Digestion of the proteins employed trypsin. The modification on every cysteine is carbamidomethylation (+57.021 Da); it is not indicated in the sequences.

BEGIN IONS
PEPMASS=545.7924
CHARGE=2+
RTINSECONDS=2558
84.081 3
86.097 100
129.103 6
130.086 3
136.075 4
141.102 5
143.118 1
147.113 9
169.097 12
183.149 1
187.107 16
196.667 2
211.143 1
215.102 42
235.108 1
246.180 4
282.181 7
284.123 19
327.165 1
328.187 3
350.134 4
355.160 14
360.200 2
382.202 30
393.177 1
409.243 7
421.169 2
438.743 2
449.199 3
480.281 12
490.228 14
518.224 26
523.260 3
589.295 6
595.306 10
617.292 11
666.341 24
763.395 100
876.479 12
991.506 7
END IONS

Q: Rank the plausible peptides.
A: VDLPADAYVK - 0.99

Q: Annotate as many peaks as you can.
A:
m/z 86.097: L/I immonium
m/z 763.395: y7
m/z 215.102: b2
m/z 382.202: y7++
m/z 518.224: int PADAY
m/z 666.341: y6
m/z 284.123: int PAD
m/z 187.107: a2
m/z 355.160: int PADA
m/z 480.281: y4
m/z 876.479: y8
m/z 169.097: int PA
m/z 617.292: int PADAYV
m/z 595.306: y5
m/z 147.113: y1
m/z 409.243: y3
m/z 991.506: y9
m/z 282.181: int LPA
m/z 129.103: y1-H2O
m/z 141.102: int PA-CO
m/z 246.180: y2
m/z 350.134: int DAY
m/z 136.075: Y immonium
m/z 328.187: b3
m/z 130.086: y1-NH3
m/z 449.199: int DAYV
m/z 84.081: K-NH3 immonium
m/z 421.169: int ADAY
m/z 438.743: y8++
m/z 183.149: int LP-CO
m/z 235.108: int AY
m/z 211.143: int LP

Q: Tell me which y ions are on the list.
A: y1, y2, y3, y4, y5, y6, y7, y8 and y9.

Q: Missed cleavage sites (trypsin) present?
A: Count: 0.

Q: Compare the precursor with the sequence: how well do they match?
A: The calculated m/z equals 545.7926; accordingly, the error equals -0.3 ppm.